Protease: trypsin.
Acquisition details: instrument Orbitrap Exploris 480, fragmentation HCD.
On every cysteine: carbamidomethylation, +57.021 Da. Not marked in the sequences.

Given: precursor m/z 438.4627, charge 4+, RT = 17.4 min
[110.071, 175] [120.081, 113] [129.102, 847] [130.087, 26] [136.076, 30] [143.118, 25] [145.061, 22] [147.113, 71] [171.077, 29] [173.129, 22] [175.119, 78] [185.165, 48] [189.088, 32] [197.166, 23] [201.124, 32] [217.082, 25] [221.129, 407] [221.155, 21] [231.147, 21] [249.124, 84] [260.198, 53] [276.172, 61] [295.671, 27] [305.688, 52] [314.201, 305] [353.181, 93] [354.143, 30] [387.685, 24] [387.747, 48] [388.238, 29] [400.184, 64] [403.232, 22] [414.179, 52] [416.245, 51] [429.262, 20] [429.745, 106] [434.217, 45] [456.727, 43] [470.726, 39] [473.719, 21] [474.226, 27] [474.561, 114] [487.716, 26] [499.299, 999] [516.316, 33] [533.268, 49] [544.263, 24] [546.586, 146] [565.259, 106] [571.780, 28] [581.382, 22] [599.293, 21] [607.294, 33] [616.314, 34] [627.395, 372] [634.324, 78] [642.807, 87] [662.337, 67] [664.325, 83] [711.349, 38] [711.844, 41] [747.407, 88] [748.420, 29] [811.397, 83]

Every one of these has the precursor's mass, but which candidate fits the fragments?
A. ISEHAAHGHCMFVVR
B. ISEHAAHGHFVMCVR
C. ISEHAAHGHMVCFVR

Answer: B (ISEHAAHGHFVMCVR). Number of matched b and y ions: 10 for A, 14 for B and 10 for C.

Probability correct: 99%
Interpreted peaks: y1 175.119 | y3 434.217 | y4 565.259 | y5 664.325 | y6 811.397 | y9++ 571.780 | y10++ 607.294 | y11++ 642.807 | y12++ 711.349 | y12+++ 474.561 | y14+++ 546.586 | b2 201.124 | b9++ 470.726 | b10++ 544.263 | a2 173.129 | internal-SEH 354.143 | immonium H 110.071 | immonium F 120.081 | y12++ M+1 711.844